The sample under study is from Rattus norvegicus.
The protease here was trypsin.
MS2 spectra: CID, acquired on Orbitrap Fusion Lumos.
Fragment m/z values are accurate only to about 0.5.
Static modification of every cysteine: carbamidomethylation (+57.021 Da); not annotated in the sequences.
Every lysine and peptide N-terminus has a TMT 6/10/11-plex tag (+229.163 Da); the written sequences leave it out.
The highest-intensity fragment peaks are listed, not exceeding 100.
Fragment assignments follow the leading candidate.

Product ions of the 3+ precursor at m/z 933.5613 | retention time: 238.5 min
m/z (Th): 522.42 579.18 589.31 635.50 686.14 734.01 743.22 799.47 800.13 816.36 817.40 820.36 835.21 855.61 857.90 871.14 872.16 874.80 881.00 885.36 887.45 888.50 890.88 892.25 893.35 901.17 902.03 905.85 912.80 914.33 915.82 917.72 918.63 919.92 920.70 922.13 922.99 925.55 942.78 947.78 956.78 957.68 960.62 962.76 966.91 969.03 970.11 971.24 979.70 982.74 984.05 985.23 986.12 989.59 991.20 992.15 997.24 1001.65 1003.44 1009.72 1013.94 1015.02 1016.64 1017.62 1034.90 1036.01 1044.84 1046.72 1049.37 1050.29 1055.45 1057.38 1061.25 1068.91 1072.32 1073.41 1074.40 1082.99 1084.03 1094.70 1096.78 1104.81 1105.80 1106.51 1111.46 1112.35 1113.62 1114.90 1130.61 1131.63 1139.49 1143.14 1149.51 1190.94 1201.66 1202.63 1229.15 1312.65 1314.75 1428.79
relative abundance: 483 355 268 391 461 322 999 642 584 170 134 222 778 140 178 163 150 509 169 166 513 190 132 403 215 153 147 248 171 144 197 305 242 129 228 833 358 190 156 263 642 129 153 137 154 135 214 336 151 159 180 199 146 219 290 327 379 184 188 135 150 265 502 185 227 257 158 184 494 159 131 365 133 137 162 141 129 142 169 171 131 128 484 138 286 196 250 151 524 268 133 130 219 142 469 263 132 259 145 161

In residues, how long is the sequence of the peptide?
It has 21 residues.

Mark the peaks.
589.31 y5, 816.36 y7, 887.45 y8, 1016.64 y9, 1130.61 y10, 1201.66 y11, 1314.75 y12, 1428.79 y13, 522.42 b5++, 579.18 b6++, 635.50 b7++, 686.14 b8++, 743.22 b9++, 799.47 b10++, 835.21 b11++, 892.25 b12++, 956.78 b13++, 992.15 b14++, 1049.37 b15++, 1105.80 b16++, 1149.51 b17++, 888.50 y8 M+1, 1017.62 y9 M+1, 1131.63 y10 M+1, 1202.63 y11 M+1

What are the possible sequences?
TLKLEILTNLANEANISTLLR
Confidence: high, 99%

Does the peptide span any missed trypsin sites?
1 missed: after K3.